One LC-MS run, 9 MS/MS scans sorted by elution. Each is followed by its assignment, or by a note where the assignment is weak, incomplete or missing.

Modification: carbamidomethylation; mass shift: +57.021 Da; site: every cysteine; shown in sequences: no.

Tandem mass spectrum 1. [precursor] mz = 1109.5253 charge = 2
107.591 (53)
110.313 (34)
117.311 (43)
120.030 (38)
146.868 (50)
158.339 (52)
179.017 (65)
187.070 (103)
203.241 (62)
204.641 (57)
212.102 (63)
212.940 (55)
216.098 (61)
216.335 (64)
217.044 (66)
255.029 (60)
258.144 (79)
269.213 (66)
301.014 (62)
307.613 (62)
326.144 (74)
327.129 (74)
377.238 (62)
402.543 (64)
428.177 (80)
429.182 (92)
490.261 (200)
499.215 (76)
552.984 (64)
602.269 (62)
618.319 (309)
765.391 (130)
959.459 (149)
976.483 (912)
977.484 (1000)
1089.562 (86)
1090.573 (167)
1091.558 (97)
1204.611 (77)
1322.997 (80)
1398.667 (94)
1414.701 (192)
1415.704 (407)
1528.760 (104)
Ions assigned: internal TN (216.10), y2-NH3 (258.14), y4 (490.26), b6-H2O (499.22), y6 (618.32), y7 (765.39), y9-H2O (959.46), y9 (977.48), y10 (1090.57), y11 (1204.61), y13-NH3 (1398.67), y13 (1415.70)
Candidate sequences:
1) AATEGSATNPNNLPN(+0.98)FGASQQK: weak, 60%
2) AATEGSATNPNN(+0.98)LPNFGASQQK: very weak, 20%
3) another sequence or form: very weak, 20%

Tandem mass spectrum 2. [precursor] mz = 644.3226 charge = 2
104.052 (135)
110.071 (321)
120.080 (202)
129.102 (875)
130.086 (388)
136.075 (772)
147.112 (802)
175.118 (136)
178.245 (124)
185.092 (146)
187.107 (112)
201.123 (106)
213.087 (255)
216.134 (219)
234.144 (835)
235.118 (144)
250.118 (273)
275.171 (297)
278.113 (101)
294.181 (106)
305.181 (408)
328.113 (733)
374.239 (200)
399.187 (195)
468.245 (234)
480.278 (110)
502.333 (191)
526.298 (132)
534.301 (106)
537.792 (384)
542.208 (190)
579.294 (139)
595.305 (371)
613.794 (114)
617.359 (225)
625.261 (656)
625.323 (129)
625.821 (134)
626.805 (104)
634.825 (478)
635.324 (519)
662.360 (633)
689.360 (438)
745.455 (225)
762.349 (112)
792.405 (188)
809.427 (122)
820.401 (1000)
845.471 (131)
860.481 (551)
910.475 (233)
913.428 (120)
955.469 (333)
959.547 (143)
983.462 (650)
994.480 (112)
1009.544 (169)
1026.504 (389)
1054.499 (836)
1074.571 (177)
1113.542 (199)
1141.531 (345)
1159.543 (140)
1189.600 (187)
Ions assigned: Imm-M (104.05), y1-H2O (129.10), y1-NH3 (130.09), Imm-Y (136.08), y1 (147.11), y2-H2O (216.13), y2 (234.14), y3 (305.18), y4 (468.25), b4 (526.30), b5 (689.36), y6 (762.35), a6 (792.41), b6 (820.40), a7 (955.47), b7 (983.46), a8 (1026.50), b8 (1054.50), a9 (1113.54), b9 (1141.53)
Candidate sequences:
1) (+42.01)-RVEVYMYASK: moderate, 65%
2) another sequence or form: very weak, 35%

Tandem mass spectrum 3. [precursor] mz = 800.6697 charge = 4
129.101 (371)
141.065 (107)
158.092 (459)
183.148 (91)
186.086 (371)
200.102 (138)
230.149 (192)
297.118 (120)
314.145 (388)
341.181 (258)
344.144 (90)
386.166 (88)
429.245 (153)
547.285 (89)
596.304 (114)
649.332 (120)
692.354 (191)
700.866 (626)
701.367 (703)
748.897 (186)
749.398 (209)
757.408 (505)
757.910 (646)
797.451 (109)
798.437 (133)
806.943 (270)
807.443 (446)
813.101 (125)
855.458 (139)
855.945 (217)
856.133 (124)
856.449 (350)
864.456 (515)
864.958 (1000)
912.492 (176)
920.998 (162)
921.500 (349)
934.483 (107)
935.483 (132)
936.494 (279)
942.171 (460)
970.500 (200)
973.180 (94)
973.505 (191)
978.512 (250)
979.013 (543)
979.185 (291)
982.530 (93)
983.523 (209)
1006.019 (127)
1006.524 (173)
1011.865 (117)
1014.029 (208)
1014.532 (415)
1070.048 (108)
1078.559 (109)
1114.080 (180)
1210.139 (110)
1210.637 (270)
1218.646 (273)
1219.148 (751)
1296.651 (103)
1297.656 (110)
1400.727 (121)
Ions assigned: y1-H2O (129.10), a2 (158.09), b2 (186.09), b3-NH3 (297.12), b3 (314.15), b11-NH3++ (547.29), b10 (982.53), b13 (1296.65), b13 isotope (1297.66)
Candidate sequences:
1) NAQGTTKPIAQADIDVLGGQFRPITEAMQK via the M+1 peak: weak, 55%
2) another sequence or form: weak, 45%

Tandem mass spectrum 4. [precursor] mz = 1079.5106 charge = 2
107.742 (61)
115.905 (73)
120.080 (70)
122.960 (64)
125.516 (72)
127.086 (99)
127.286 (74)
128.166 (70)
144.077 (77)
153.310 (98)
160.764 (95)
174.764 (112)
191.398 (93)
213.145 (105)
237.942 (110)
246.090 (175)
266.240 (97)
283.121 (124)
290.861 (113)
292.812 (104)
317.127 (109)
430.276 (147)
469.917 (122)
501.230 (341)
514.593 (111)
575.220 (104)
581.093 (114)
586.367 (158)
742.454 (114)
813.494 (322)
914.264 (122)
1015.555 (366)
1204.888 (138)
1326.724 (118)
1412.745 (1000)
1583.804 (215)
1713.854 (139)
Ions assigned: b2 (246.09), b3 (317.13), y4 (430.28), y6 (586.37), y8 (742.45), y9 (813.49), y11 (1015.56), y15 (1412.75), y17 (1583.80)
Candidate sequences:
1) (+43.01)-AMAEEGNPNSVSDAGVGVLAAR: very weak, 35%
2) another sequence or form: moderate, 65%

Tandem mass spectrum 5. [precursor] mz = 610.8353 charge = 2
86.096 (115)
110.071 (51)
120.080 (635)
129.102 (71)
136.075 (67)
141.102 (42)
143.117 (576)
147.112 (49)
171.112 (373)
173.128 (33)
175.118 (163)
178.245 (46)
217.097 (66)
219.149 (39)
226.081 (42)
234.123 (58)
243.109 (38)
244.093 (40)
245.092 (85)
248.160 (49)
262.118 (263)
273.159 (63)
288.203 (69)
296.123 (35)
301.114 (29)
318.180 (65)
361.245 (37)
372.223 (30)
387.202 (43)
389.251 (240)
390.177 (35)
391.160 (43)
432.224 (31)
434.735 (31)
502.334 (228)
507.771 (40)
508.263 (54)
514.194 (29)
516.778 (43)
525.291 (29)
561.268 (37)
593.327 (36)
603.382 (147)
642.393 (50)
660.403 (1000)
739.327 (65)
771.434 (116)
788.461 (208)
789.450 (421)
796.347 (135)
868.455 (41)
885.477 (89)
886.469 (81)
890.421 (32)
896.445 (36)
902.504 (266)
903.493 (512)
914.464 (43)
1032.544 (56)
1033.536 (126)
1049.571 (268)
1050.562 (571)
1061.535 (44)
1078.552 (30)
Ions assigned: Imm-L/I (86.10), Imm-F (120.08), a2 (143.12), b2 (171.11), y1 (175.12), internal FN-CO (234.12), internal NQ(+0.98) (244.09), internal FN (262.12), y2 (288.20), internal NQ(+0.98)G (301.11), b3 (318.18), y3-NH3 (372.22), y3 (389.25), internal FNQ(+0.98) (391.16), b4 (432.22), y4 (502.33), y9-H2O++ (516.78), b5 (561.27), y5 (603.38), y6-H2O (642.39), y6 (660.40), y7-H2O (771.43), y7 (789.45), y8-H2O (885.48), y8-NH3 (886.47), y8 (903.49), y9-H2O (1032.54), y9-NH3 (1033.54), y9 (1050.56)
Candidate sequences:
1) AVFNQ(+0.98)GTITIR: strong, 90%
2) AVFN(+0.98)QGTITIR: very weak, 5%
Monoisotopic mass: 1219.6561 Da

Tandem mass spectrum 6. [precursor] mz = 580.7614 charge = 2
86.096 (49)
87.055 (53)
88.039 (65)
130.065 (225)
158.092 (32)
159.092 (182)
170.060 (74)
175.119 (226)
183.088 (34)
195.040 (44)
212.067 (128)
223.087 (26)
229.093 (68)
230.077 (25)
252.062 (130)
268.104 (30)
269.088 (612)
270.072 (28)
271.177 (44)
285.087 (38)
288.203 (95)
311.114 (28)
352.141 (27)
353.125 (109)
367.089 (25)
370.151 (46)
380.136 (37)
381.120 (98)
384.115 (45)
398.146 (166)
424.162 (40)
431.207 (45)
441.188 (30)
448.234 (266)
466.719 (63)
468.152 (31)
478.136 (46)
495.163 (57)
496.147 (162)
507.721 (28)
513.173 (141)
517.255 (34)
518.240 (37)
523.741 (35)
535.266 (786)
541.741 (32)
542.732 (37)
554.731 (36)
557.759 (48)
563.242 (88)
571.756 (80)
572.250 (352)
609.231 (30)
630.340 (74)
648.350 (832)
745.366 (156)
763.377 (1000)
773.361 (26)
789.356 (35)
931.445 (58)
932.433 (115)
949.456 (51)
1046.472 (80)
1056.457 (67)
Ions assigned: Imm-L/I (86.10), a1 (87.06), Imm-D (88.04), y1-NH3 (158.09), Imm-W (159.09), y1 (175.12), b2-NH3 (195.04), b2 (212.07), y2-NH3 (271.18), y2 (288.20), a3 (370.15), b3-H2O (380.14), b3-NH3 (381.12), b3 (398.15), y3-NH3 (431.21), y3 (448.23), y7-NH3++ (466.72), b4-H2O (495.16), b4-NH3 (496.15), b4 (513.17), y4-H2O (517.26), y4-NH3 (518.24), y8++ (523.74), y4 (535.27), prec-H2O++ (571.76), prec-NH3++ (572.25), b5-NH3 (609.23), y5-H2O (630.34), y5 (648.35), y6-H2O (745.37), y6 (763.38), y7-H2O (931.45), y7-NH3 (932.43), y7 (949.46), y8 (1046.47)
Candidate sequences:
1) NN(-17.03)WDLSCLR: weak, 60%
2) N(-17.03)NWDLSCLR: very weak, 15%
3) another sequence or form: very weak, 25%

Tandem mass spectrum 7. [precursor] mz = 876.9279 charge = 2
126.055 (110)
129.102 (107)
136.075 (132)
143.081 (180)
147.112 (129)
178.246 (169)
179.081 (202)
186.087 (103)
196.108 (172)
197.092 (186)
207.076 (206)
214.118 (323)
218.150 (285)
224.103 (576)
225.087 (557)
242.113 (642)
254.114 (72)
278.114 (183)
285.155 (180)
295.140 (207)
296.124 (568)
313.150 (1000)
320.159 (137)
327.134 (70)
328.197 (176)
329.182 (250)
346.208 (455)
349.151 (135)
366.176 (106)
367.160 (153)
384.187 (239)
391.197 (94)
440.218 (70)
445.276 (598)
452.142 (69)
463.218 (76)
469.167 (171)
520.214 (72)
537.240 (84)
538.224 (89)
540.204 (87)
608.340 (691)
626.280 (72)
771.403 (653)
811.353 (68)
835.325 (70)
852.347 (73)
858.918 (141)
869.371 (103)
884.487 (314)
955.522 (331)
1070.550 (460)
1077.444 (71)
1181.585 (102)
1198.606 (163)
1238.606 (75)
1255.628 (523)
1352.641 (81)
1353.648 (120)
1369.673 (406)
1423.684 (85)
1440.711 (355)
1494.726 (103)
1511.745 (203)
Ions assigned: no ion series assigned
Candidate sequences: no peptide assigned

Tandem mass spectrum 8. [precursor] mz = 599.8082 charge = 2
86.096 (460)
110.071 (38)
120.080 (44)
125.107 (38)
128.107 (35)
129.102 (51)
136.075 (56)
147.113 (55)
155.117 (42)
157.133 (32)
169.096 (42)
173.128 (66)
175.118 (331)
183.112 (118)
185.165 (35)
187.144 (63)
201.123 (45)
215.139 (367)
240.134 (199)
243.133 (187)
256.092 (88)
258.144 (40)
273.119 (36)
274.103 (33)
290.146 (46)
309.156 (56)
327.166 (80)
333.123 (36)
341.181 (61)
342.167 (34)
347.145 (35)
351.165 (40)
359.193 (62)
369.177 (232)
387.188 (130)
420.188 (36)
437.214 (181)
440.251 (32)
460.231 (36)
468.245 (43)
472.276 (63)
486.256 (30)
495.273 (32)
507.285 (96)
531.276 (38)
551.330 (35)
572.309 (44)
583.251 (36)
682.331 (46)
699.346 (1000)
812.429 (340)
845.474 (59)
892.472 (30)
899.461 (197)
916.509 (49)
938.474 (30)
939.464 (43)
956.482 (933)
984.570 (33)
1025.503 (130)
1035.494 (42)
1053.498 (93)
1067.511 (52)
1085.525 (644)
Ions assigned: no ion series assigned
Candidate sequences: unassigned

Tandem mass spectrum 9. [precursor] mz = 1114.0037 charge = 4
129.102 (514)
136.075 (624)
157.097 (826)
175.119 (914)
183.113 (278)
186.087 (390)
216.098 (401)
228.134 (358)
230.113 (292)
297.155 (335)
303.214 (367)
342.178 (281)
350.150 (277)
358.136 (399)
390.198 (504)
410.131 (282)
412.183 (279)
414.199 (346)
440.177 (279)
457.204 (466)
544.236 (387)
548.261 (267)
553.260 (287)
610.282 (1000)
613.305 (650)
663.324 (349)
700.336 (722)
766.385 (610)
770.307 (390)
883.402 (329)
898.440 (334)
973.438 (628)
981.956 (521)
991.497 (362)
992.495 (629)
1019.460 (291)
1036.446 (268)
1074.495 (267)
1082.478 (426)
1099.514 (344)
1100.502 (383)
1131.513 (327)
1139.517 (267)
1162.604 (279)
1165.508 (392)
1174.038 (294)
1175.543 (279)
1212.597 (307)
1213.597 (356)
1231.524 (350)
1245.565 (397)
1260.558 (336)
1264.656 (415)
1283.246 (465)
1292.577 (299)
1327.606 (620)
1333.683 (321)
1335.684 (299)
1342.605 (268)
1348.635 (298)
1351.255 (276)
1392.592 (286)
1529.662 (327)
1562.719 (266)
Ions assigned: y1-H2O (129.10), Imm-Y (136.08), internal VGA (228.13), internal VGAN (342.18), internal AMF (350.15), internal GAND (358.14), y3 (390.20), internal PTSQ (414.20), internal QVDN (457.20), b11-H2O++ (548.26), y4 (553.26), y5 (610.28), b6 (613.31), b7 (700.34), y6 (770.31), y7 (883.40), b9 (898.44), b18-NH3++ (973.44), b18++ (981.96), b20++ (1131.51), b12 (1212.60), b12 isotope (1213.60), y10 (1231.52), b13 (1327.61)
Candidate sequences:
1) RVGANDSPTSQVDNDN(+0.98)KYWIAQGQAMFNLSNM(+15.99)LCGYNEK: very weak, 25%
2) RVGANDSPTSQVDNDNKYWIAQGQAMFN(+0.98)LSNM(+15.99)LCGYNEK: very weak, 15%
3) RVGANDSPTSQVDN(+0.98)DNKYWIAQGQAMFNLSNM(+15.99)LCGYNEK: very weak, 15%
4) RVGANDSPTSQVDNDNKYWIAQGQAMFNLSNM(+15.99)LCGYNEK via the M+1 peak: very weak, 10%
5) another sequence or form: very weak, 35%

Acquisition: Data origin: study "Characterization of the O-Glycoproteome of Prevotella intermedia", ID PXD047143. Organism of origin: Prevotella intermedia ATCC 25611 = DSM 20706. Sample conditions: strain: ATCC 25611. Protease used: trypsin. Run on Orbitrap Fusion Lumos.